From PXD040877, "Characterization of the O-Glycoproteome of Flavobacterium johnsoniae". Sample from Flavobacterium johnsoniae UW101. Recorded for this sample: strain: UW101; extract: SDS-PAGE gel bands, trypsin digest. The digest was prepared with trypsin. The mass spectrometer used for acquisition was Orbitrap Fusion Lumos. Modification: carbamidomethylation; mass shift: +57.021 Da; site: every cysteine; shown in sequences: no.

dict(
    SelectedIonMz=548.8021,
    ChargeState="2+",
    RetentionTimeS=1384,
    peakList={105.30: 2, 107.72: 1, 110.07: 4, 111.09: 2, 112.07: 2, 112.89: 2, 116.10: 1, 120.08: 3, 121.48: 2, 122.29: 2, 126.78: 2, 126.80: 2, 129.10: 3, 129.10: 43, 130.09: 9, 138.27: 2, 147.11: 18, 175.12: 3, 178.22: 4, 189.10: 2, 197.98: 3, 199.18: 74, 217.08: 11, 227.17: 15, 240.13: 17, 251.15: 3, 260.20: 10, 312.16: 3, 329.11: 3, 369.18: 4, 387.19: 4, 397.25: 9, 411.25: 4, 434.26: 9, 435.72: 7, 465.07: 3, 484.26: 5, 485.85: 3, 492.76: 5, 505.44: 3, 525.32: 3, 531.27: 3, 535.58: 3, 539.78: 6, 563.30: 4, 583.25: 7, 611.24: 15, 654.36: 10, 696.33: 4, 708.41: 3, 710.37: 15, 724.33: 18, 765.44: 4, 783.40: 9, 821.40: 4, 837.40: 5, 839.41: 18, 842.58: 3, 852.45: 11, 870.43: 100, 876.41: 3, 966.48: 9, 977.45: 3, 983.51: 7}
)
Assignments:
  147.11 y1 +K
  260.20 y2 +L
  397.25 y3 +H
  525.32 y4 +Q
  654.36 y5 +E
  783.40 y6 +E
  870.43 y7 +S
  435.72 y7++
  983.51 y8 +I
  227.17 b2 +LI
  837.40 b7
  129.10 y1-H2O
  130.09 y1-NH3
  966.48 y8-NH3
  199.18 a2
  217.08 int SE
  251.15 int HL
  110.07 H immonium
ID: LISEEQHLK
Confidence in the match: 0.99
Modified residues: none; Calculated monoisotopic mass: 1095.5924 Da; Mass error: -2.5 ppm; Share of listed intensity explained: 61%; Bond coverage: 8 of 8; Protein: S23 ribosomal protein (Fjoh_2269, A5FHM6); Species: Flavobacterium johnsoniae; Residues whose order the peaks leave open: none